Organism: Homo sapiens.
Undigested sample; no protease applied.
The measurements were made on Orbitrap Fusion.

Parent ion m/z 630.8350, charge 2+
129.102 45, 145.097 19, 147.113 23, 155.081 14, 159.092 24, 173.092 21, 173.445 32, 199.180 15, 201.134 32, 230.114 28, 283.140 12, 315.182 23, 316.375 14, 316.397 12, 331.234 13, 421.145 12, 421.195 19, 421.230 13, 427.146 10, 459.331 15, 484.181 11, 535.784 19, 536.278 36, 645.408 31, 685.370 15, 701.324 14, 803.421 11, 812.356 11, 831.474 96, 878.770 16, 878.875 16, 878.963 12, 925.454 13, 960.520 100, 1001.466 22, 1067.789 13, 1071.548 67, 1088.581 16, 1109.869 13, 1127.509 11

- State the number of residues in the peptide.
  It has 11 residues.

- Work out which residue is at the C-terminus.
  Lysine, symbol K.

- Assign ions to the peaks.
  - y1, 147.113
- y3, 331.234
- y4, 459.331
- y5, 645.408
- y7, 831.474
- y8, 960.520
- y9, 1088.581
- b2, 173.092
- b9, 1001.466
- y1-H2O, 129.102
- y9-NH3, 1071.548
- y9-H2O²⁺, 535.784
- y9-NH3²⁺, 536.278
- b2-H2O, 155.081
- b3-H2O, 283.140
- a2, 145.097
- int. TQ, 230.114
- int. WK, 315.182
- immonium W, 159.092

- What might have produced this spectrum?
  * ATQEGEWKALK | 0.99